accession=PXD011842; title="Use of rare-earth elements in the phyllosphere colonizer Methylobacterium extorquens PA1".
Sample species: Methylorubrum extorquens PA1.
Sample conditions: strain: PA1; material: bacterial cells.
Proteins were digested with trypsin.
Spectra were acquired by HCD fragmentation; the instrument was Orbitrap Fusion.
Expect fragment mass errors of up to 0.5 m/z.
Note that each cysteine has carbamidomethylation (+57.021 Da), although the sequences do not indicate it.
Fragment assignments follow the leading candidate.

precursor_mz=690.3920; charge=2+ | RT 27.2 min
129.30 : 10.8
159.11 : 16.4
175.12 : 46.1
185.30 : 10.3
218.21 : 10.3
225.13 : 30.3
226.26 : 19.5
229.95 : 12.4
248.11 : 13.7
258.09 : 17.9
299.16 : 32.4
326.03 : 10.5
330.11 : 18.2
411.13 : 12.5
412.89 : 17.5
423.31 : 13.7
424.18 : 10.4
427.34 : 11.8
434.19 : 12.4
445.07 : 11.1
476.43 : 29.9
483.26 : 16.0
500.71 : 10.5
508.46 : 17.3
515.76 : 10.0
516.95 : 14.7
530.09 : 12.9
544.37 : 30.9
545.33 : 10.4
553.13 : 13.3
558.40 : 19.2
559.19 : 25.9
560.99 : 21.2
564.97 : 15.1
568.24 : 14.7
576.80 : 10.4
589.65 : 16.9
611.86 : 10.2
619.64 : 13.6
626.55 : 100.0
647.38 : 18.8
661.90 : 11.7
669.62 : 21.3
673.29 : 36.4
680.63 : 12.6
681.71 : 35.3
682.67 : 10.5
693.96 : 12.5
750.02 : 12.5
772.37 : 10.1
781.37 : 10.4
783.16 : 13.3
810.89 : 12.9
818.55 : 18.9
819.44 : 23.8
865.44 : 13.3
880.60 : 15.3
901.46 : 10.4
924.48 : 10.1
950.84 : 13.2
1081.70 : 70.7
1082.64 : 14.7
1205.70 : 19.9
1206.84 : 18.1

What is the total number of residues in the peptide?
Number of residues: 13.

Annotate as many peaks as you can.
175.12 is y1 +R, 1081.70 is y10, 619.64 is y11²⁺ +R, 299.16 is b3 +AAR, 781.37 is b8, 880.60 is b9 +V, 1205.70 is b12 +PVE, 483.26 is y4-NH3, 681.71 is p-H2O²⁺, 1082.64 is y10 isotope, 1206.84 is b12 isotope

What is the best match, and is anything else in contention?
AARPAQVSVPVER, 98%

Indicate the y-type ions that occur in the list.
y1, y10 and y11.

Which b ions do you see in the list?
b3, b8, b9 and b12.

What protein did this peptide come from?
Histidine--tRNA ligase (hisS, A0AAX3WJ73), residues 477 to 489.

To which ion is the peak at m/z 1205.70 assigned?
That's b12 at m/z 1205.70, in other words the first 12 residues (AARPAQVSVPVE), charge 1+.